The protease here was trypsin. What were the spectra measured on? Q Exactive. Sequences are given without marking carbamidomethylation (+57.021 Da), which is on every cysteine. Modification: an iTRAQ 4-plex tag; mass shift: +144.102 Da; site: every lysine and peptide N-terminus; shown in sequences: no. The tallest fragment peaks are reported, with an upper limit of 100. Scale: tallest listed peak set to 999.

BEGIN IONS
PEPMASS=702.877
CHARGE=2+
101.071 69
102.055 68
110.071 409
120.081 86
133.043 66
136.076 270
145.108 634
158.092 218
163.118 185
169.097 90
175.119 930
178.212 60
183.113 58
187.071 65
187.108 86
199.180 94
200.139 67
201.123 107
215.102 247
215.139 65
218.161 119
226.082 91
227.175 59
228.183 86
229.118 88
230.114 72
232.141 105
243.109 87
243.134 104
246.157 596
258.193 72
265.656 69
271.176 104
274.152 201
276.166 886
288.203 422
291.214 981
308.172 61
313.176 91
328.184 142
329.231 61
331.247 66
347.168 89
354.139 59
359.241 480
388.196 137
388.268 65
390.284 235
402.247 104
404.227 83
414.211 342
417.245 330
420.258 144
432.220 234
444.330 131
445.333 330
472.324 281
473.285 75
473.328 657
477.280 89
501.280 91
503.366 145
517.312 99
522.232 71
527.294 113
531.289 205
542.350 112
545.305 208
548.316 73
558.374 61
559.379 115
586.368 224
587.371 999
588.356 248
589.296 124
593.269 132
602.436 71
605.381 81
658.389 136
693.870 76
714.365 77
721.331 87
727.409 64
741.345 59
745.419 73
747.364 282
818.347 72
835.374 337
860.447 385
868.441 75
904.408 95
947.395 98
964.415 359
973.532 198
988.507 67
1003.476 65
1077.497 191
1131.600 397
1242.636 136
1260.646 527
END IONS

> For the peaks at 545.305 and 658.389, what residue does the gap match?
Observed 113.084, residue mass 113.084, matched to leucine or isoleucine (L/I).

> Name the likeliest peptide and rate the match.
1. EGTILSQDELR - 0.99

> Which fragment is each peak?
175.119: y1, 288.203: y2, 417.245: y3, 747.364: y6, 860.447: y7, 973.532: y8, 1131.600: y10, 274.152: b1, 432.220: b3, 545.305: b4, 658.389: b5, 745.419: b6, 988.507: b8, 158.092: y1-17, 271.176: y2-17, 414.211: b3-18, 527.294: b4-18, 727.409: b6-18, 246.157: a1, 404.227: a3, 517.312: a4, 693.870: parent-18^2, 101.071: Q immonium, 102.055: E immonium, 145.108: tag ion

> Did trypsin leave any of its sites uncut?
None were missed.

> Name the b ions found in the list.
b1, b3, b4, b5, b6 and b8.

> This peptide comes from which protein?
Dynein regulatory complex subunit 7 (Drc7, Q6V3W6), residues 41 to 51.